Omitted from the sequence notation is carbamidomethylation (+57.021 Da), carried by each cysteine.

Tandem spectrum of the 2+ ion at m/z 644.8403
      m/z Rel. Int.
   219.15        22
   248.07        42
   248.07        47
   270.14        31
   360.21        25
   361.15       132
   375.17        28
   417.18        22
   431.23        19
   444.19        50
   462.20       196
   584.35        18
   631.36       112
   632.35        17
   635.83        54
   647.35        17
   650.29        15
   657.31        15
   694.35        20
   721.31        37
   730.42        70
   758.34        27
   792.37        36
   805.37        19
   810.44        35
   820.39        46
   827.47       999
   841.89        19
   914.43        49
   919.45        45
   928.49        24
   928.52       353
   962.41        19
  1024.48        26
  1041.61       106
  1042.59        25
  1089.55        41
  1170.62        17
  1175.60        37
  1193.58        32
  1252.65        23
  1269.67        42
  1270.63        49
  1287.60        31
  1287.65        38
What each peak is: 248.07 is b2; 361.15 is b3; 375.17 is CIT internal; 431.23 is y4; 444.19 is b4-H2O; 462.20 is b4; 631.36 is y6; 635.83 is parent-H2O^2+; 730.42 is y7; 810.44 is y8-NH3; 827.47 is y8; 928.52 is y9; 1041.61 is y10
Candidate: SCITPVSLAQGR (high)
Formula: C53H93N17O18S
Explained intensity: 70%
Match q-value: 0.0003
Measured neutral mass: 1287.666 Da
Stretches of unproven order: S1-C2, S7-L8, A9-R12

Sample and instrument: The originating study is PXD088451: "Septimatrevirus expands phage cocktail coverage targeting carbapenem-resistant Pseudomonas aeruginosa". The protease used was trypsin. The instrument in this experiment was timsTOF HT.